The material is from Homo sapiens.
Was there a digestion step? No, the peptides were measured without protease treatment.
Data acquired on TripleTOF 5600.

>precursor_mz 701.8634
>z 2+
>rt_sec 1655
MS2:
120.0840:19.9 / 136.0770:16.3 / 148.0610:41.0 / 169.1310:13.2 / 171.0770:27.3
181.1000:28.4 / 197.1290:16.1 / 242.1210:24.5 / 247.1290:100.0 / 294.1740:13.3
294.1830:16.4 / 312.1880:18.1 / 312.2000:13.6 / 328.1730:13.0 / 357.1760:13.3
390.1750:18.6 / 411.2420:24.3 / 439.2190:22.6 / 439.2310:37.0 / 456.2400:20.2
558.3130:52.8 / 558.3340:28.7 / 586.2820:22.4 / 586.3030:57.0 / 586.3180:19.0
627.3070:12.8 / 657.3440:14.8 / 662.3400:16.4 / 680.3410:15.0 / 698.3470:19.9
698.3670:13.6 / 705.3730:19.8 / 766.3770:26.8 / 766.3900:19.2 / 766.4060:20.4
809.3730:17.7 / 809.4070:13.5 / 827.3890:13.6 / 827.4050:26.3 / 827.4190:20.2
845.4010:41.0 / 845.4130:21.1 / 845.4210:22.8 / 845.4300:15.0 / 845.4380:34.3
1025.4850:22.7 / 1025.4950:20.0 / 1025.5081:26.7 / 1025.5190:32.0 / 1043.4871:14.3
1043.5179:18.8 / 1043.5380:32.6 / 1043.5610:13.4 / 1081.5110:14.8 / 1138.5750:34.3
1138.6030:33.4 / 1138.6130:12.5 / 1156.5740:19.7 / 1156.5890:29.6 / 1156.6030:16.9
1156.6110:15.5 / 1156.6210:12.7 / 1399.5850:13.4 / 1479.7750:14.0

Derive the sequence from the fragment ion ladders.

Precursor neutral mass is 1401.712 Da (m/z 701.8634, charge state 2+).

y series | from C-terminus | start H2O + H+ (19.018):
y1 148.0610: +129.0432 = E
y2 247.1290: +99.0680 = V
y ion 558.3130: +311.1840 = an unresolved gap
y ion 705.3730: +147.0600 = F
Going from the last y ion to the whole peptide (MH+): 697.35 = an unresolved gap

Stepping through the b ions from the N-terminus, beginning from a proton (1.007):
b ion 357.1760: +356.1687 = an unresolved gap
b ion 456.2400: +99.0640 = V
b ion 627.3070: +171.0670 = possibly G + N
b ion 698.3470: +71.0400 = A
b ion 845.4130: +147.0660 = F
b ion 1043.5179: +198.1049 = possibly P + T
b ion 1156.6030: +113.0851 = L/I
What remains between the final b ion and the whole peptide (MH+, less water)? 228.11 = possibly D + L/I, or E + V, or M + P

Combined: <gap 356.1687>V<gap 171.0670>AF<gap 198.1049>LVE. These steps give only the mass of each gap. Leu and Ile weigh the same, so both are written L.

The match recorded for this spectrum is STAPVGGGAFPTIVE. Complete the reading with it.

356.1687 Da is STAP, whose residues add up to 356.170.
171.0670 Da is GGG, whose residues add up to 171.064.
198.1049 Da is PT, whose residues add up to 198.100.
Whole peptide: calculated 1401.714 Da, measured 1401.712.

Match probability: 99%
Peak labels:
148.0610,y1
171.0770,b2-H2O
247.1290,y2
357.1760,b4
439.2310,int(PVGGGA)
456.2400,b5
558.3130,y5
627.3070,b8
680.3410,b9-H2O
698.3470,b9
705.3730,y6
827.4050,b10-H2O
845.4130,b10
1025.5081,b12-H2O
1043.5179,b12
1138.6030,b13-H2O
1156.6030,b13